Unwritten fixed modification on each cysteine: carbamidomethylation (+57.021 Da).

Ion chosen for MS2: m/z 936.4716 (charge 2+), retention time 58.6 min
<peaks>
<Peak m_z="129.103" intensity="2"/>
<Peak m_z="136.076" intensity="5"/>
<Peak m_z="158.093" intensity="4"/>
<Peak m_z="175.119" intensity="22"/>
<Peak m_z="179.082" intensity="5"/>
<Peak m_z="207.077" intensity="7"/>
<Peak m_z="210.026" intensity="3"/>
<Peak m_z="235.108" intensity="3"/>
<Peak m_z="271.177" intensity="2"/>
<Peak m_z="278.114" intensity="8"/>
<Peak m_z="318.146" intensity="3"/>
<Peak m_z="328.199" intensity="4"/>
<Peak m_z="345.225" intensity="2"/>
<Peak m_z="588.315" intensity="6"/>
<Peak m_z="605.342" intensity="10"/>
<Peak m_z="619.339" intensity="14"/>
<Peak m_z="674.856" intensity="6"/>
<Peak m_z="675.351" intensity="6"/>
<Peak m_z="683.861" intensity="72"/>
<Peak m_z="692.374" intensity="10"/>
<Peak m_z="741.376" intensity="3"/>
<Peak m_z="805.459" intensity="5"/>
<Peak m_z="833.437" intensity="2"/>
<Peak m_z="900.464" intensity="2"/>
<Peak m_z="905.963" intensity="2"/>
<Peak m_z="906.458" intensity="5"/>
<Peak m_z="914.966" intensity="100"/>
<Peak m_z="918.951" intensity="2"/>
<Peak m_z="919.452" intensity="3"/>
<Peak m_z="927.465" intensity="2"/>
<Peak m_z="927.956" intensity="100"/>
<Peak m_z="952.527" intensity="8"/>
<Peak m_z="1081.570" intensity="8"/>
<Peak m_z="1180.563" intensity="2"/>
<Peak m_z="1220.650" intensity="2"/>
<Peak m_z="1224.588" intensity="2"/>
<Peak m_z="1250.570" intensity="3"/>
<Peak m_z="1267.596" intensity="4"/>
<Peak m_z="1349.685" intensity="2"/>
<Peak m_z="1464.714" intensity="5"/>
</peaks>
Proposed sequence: [+43.0058]-YALDEREFLSPYGLR [0.90]
Mods: carbamylation on the N-terminus | Formula: C85H126N22O26 | Share of listed intensity explained: 73% | Cleavages seen: 12 of 14 | Organism: Candidatus Nitrospira
Interpreted peaks:
  927.956 p-17^2
  683.861 y11^2
  175.119 y1
  619.339 y10^2
  605.342 y5
  692.374 y6
  278.114 b2
  1081.570 y9
  952.527 y8
  207.077 b1
  675.351 y6-17
  674.856 y11-18^2
  588.315 y5-17
  805.459 y7
  136.076 imm. Y
  179.082 a1
  1464.714 y12-17
  328.199 y3-17
  1267.596 b10
  158.093 y1-17
  741.376 y12^2
  1250.570 b10-17
  318.146 internal PYG
  1180.563 b9
  927.465 p-18^2
  345.225 y3
  1349.685 y11-17
  1220.650 y10-17
  271.177 y2-17
  833.437 y14^2

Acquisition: Taxon: Candidatus Nitrospira inopinata. Digestion protease: trypsin. Instrument = Q Exactive HF; fragmentation = HCD.